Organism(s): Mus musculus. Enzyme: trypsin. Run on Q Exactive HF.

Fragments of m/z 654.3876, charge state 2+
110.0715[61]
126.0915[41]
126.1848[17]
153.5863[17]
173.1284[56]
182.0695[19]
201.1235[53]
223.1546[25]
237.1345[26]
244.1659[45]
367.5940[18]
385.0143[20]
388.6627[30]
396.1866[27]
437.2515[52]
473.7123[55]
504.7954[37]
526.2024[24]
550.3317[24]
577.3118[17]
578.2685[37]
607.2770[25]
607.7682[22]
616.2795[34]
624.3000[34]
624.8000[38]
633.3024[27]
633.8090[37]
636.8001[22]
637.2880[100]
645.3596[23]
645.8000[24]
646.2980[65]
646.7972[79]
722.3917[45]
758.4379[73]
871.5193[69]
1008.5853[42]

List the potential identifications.
TVVHLLSGK(ac)SPK (95%)

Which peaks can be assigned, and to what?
{"758.4379": "y7", "871.5193": "y8", "110.0715": "immonium H", "173.1284": "a2", "201.1235": "b2", "437.2515": "b4", "244.1659": "y2", "1008.5853": "y9", "126.0915": "immonium K(ac)-NH3", "504.7954": "y9++", "550.3317": "b5", "645.3596": "y6"}